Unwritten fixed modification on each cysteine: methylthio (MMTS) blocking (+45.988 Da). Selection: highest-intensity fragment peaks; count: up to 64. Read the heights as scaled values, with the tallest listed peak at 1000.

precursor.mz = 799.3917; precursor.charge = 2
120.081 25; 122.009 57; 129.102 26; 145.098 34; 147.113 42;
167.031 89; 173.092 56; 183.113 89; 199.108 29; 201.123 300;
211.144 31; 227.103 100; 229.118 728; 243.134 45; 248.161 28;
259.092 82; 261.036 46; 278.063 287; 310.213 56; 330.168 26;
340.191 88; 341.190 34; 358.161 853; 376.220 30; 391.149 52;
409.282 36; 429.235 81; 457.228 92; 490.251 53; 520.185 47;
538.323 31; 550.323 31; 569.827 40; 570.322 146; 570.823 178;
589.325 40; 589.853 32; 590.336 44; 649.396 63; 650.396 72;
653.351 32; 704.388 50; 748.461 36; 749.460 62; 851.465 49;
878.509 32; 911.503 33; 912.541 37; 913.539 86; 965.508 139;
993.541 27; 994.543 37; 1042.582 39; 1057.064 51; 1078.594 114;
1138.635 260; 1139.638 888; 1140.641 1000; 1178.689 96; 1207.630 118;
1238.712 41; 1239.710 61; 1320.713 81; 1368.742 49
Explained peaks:
- 147.113: y1 +K
- 248.161: y2 +T
- 376.220: y3 +Q
- 704.388: y6 +NTL
- 851.465: y7 +F
- 965.508: y8 +N
- 1078.594: y9 +I
- 1207.630: y10 +E
- 1320.713: y11 +L
- 278.063: b2 +CQ
- 391.149: b3 +L
- 520.185: b4 +E
- 129.102: y1-H2O
- 261.036: b2-NH3
- 122.009: a1
- 120.081: imm. F
Best candidate: CQLEINFNTLQTK
Confidence: high
Competing matches: nothing close
Precursor mass error: +3.0 ppm; Precursor neutral mass: 1596.769 Da; Order not fixed by the main ion series: C1-Q2, N8-L10
Further peaks fit a co-eluting peptide: VEEVPELPLVVEDK (2+, m/z 797.93): b2 229.118, b3 358.161, b4 457.228, y4 490.251, y5 589.325, y8 912.541, y10 1138.635

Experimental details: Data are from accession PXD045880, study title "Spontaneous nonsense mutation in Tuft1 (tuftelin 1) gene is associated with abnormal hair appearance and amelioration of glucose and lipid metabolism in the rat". The sample was taken from Rattus norvegicus. Sample conditions: strain: BXH6 recombinant inbred; material: liver; genotype: Tuft1 nonsense mutant. Digest: trypsin. MS2 spectra: HCD, acquired on Orbitrap Exploris 480.